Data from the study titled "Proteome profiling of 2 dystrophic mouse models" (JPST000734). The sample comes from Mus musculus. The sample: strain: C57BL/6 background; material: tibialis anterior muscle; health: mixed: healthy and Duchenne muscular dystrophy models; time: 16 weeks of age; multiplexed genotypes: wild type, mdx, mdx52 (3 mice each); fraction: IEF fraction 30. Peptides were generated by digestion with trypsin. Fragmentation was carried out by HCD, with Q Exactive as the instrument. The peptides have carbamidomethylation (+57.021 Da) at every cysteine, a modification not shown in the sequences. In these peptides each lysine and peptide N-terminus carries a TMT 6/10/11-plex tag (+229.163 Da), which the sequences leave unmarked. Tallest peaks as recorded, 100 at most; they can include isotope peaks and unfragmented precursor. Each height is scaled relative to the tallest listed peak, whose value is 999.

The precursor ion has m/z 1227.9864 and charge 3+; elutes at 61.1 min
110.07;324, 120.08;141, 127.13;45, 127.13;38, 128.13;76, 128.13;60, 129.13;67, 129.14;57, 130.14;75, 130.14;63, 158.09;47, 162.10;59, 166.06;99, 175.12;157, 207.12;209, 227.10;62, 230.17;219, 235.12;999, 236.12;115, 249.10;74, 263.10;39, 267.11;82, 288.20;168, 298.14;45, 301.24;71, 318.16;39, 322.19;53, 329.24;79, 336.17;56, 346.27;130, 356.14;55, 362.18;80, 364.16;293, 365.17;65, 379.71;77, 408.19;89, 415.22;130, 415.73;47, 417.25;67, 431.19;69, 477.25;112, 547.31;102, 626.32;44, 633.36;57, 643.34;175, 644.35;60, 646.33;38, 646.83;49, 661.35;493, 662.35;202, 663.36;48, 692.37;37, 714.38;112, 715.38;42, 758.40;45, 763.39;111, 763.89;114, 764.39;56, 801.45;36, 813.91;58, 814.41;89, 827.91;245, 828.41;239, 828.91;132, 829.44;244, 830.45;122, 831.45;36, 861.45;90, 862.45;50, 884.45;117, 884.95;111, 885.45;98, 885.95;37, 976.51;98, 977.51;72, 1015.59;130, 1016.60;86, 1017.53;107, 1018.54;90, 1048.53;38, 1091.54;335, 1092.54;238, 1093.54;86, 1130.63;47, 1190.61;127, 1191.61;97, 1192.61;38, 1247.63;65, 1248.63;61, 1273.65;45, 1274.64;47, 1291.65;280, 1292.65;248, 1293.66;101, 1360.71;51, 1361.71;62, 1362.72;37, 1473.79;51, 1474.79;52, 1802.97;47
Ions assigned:
| m/z | ion |
|---|---|
| 175.12 | y1 +R |
| 288.20 | y2 +L |
| 417.25 | y3 +E |
| 643.34 | y5 +PE |
| 714.38 | y6 +A |
| 861.45 | y7 +F |
| 1017.53 | y9 +GV |
| 1130.63 | y10 +L |
| 1360.71 | y12 +TE |
| 1473.79 | y13 +I |
| 329.24 | b1 +V |
| 547.31 | b2 +W(+31.99) |
| 661.35 | b3 +N |
| 758.40 | b4 +P |
| 829.44 | b5 +A |
| 976.51 | b6 +F |
| 1091.54 | b7 +D |
| 1190.61 | b8 +V |
| 1291.65 | b9 +T |
| 763.39 | b11++ +PH |
| 827.91 | b12++ +E |
| 884.45 | b13++ +L |
| 1048.53 | b17++ |
| 1361.71 | b23++ |
| 158.09 | y1-NH3 |
| 626.32 | y5-NH3 |
| 1273.65 | b9-H2O |
| 301.24 | a1 |
| 633.36 | a3 |
| 801.45 | a5 |
| 207.12 | PH-CO internal |
| 227.10 | PE internal |
| 235.12 | PH internal |
| 249.10 | HE-H2O internal |
| 263.10 | FD internal |
| 267.11 | HE internal |
| 298.14 | APE internal |
| 318.16 | TPH-H2O internal |
| 336.17 | TPH internal |
| 356.14 | PEE internal |
| 364.16 | PHE internal |
| 431.19 | PAFD internal |
| 477.25 | PHEL internal |
| 110.07 | Imm-H |
| 120.08 | Imm-F |
| 230.17 | tag ion |
| 127.13 | reporter ion |
| 127.13 | reporter ion |
| 128.13 | reporter ion |
| 128.13 | reporter ion |
| 129.13 | reporter ion |
| 129.14 | reporter ion |
| 130.14 | reporter ion |
| 130.14 | reporter ion |
| 236.12 | PH internal isotope |
| 365.17 | PHE internal isotope |
| 644.35 | y5 isotope |
| 662.35 | b3 isotope |
| 663.36 | b3 2nd isotope |
| 715.38 | y6 isotope |
| 763.89 | b11++ isotope |
| 764.39 | b11++ 2nd isotope |
| 828.41 | b12++ isotope |
| 828.91 | b12++ 2nd isotope |
| 830.45 | b5 isotope |
| 831.45 | b5 2nd isotope |
| 862.45 | y7 isotope |
| 884.95 | b13++ isotope |
| 885.45 | b13++ 2nd isotope |
| 885.95 | b13++ 3rd isotope |
| 977.51 | b6 isotope |
| 1018.54 | y9 isotope |
| 1092.54 | b7 isotope |
| 1093.54 | b7 2nd isotope |
| 1191.61 | b8 isotope |
| 1192.61 | b8 2nd isotope |
| 1274.64 | b9-H2O isotope |
| 1292.65 | b9 isotope |
| 1293.66 | b9 2nd isotope |
| 1474.79 | y13 isotope |
Best hit: VW(+31.99)NPAFDVTPHELITGGIITELGVFAPEELR [probable]
Modifications: dioxidation on W2
Molecular formula: C167[13C]4H262N39[15N]O50
Calculated monoisotopic mass: 3680.9293 Da
Bonds covered: 24 of 30
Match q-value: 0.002
From protein: Methylthioribose-1-phosphate isomerase (Mri1, Q9CQT1)
Protein positions: 320-350
Neutral mass: 3680.937 Da